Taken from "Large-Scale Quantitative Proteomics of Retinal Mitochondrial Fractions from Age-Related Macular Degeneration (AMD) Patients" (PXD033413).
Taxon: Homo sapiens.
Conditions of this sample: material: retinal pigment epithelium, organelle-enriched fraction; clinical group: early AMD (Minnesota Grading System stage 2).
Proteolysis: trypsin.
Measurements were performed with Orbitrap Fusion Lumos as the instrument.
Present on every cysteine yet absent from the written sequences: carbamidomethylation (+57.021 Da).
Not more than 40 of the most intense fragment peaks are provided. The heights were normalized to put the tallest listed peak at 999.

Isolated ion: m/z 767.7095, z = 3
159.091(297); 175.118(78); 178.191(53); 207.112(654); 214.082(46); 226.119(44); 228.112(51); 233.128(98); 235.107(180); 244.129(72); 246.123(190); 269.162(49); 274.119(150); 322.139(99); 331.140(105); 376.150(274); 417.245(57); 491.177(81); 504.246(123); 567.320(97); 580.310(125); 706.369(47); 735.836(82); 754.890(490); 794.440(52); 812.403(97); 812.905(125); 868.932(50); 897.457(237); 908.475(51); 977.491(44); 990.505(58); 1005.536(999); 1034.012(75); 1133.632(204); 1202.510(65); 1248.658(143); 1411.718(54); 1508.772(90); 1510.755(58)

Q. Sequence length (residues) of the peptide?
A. It contains 19 residues.

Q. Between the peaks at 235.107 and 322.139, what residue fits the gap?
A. Spacing 87.032 -> serine (S), residue mass 87.032.

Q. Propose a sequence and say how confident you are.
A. SFSWGIDPYDKPNTIYIER
Estimated confidence: secure

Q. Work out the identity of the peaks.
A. 159.091 W immonium, 175.118 y1, 207.112 a2, 235.107 b2, 244.129 int DK, 246.123 int SW-CO, 274.119 int SW, 322.139 b3, 331.140 int SWG, 376.150 int DPY, 417.245 y3, 491.177 int DPYD, 504.246 int PYDK, 567.320 y9^2, 580.310 y4, 706.369 y11^2, 754.890 y12^2, 794.440 y6, 812.403 y13^2, 812.905 y13^2 M+1, 897.457 y15^2, 908.475 y7, 990.505 y16^2, 1005.536 y8, 1034.012 y17^2, 1133.632 y9, 1248.658 y10, 1411.718 y11, 1508.772 y12

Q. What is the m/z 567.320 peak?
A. The ion at m/z 567.320 is y9^2, corresponding to the last 9 residues (KPNTIYIER), charge 2+.

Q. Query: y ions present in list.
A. y1, y3, y4, y6, y7, y8, y9, y10, y11, y12, y13, y15, y16 and y17.

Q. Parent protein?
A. Sortilin-related receptor (SORL1, Q92673), residues 250 to 268.

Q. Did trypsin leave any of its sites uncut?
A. Missed cleavages: none.